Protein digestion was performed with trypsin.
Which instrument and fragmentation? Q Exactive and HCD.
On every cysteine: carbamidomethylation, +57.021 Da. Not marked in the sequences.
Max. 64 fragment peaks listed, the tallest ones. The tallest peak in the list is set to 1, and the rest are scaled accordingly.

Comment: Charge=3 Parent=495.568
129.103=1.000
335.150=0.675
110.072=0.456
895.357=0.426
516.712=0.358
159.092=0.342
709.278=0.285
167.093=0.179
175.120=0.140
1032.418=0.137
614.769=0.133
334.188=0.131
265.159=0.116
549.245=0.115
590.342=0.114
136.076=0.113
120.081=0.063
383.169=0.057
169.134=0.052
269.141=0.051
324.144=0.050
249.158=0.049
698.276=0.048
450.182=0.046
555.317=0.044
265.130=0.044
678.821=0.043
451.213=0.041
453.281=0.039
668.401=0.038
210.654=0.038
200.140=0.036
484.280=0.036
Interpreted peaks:
  110.07 imm. H
  159.09 imm. W
  175.12 y1+
  200.14 AK internal
  324.14 HW internal
  334.19 PVH internal
  335.15 y2+
  450.18 y3+
  453.28 b5+
  516.71 y7++
  549.25 y4+
  590.34 b6+
  614.77 y9++
  678.82 y10++
  709.28 y5+
  895.36 y6+
  1032.42 y7+
Suggested sequence: GAKPVHWCVDCR, probability 0.99
Chemical formula: C63H97N21O17S2 | Monoisotopic mass: 1483.6813 Da | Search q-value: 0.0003 | Precursor neutral mass: 1483.682 Da | Order not shown by the fragments: G1-A2, P4-V5